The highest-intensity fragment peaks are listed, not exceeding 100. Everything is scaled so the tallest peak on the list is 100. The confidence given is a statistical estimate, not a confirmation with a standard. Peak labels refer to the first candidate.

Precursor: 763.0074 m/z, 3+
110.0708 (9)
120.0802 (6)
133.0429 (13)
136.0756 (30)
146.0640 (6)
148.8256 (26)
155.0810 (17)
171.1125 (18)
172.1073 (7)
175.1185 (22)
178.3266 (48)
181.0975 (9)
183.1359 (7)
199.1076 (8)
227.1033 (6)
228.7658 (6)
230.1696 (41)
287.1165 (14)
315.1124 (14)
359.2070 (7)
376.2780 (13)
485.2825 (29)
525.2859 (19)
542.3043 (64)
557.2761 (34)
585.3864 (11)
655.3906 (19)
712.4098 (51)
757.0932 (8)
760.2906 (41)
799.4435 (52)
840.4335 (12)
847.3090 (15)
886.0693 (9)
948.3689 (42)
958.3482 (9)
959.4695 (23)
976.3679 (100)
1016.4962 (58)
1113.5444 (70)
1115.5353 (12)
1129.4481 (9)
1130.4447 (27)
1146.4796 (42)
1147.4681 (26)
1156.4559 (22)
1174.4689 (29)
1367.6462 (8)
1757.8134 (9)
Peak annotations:
  133.04 Imm-C(cam)
  146.06 a1
  155.08 int(PG)
  171.11 int(GL)
  175.12 y1
  181.10 int(PT-H2O)
  199.11 int(PT)
  227.10 int(EP)
  315.11 int(PGC(cam))
  485.28 y5
  542.30 y6
  557.28 y12++
  655.39 y7
  712.41 y8
  760.29 b6
  799.44 y9
  948.37 a8
  958.35 b8-H2O
  959.47 y10
  976.37 b8
  1016.50 y11
  1113.54 y12
  1146.48 a10
  1156.46 b10-H2O
  1174.47 b10
Best candidate: (ac)-MEERGDSEPTPGC(cam)SGLGPGGVR
ID confidence: very strong, 99%
Chemical formula: C91H147N29O36S2
Theoretical neutral mass: 2286.0005 Da
Intensity explained: 68%
Bonds covered: 11 of 21
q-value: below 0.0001
Taxon: Homo sapiens
Neutral mass: 2286.000 Da

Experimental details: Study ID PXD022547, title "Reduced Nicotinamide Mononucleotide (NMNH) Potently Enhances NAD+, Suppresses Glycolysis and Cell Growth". The sample under study is from Homo sapiens. Sample conditions: material: cultured cells. Protein digestion was performed with trypsin. Instrument used: Orbitrap Fusion Lumos. Fragmentation used: HCD.